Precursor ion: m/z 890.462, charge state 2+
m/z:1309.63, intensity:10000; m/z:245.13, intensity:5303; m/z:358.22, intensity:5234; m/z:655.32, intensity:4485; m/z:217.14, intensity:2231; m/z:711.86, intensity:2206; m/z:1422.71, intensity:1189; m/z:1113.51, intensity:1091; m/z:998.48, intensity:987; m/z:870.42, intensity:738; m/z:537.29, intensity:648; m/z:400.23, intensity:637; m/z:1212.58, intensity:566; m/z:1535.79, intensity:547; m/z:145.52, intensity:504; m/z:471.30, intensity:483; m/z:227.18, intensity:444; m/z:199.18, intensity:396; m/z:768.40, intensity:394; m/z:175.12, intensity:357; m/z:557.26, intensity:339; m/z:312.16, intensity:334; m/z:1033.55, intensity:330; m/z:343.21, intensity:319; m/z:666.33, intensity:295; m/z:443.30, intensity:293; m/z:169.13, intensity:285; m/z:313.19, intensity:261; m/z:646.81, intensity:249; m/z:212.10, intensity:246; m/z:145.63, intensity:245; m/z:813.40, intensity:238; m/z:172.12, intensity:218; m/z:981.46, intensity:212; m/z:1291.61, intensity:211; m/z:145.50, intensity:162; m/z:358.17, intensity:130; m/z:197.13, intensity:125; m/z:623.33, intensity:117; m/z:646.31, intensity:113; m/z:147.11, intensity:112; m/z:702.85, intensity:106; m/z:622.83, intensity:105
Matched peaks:
| m/z | ion |
|---|---|
| 175.12 | y_1 |
| 343.21 | y_3 |
| 400.23 | y_4 |
| 537.29 | y_5 |
| 666.33 | y_6 |
| 813.40 | y_7 |
| 870.42 | y_8 |
| 998.48 | y_9 |
| 1113.51 | y_10 |
| 557.26 | y_10++ |
| 1212.58 | y_11 |
| 1309.63 | y_12 |
| 655.32 | y_12++ |
| 1422.71 | y_13 |
| 711.86 | y_13++ |
| 1535.79 | y_14 |
| 768.40 | y_14++ |
| 245.13 | b_2 |
| 358.22 | b_3 |
| 471.30 | b_4 |
| 981.46 | y_9-NH3 |
| 1291.61 | y_12-H2O |
| 646.31 | y_12-H2O++ |
| 646.81 | y_12-NH3++ |
| 702.85 | y_13-H2O++ |
| 217.14 | a_2 |
| 443.30 | a_4 |
| 169.13 | int PV-CO |
| 197.13 | int PV |
| 199.18 | int II-CO |
| 227.18 | int II |
| 312.16 | int PVD |
Candidates, best first:
1. MIILPVDQGFEHGPAR [99%]
PTMs: none
Bond coverage: 13 of 15
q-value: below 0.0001
Protein match: fructose-bisphosphate aldolase (Pden_1920, A1B3C0)
Measured neutral mass: 1778.909 Da

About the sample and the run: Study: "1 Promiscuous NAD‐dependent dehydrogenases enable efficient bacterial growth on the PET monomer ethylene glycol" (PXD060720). The sample was sourced from Paracoccus denitrificans SD1. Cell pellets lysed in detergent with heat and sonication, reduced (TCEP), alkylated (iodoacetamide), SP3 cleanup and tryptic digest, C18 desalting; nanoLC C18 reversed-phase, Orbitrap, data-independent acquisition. Protease for the digest: trypsin. Spectra were acquired by HCD fragmentation; the instrument was Orbitrap Exploris 480.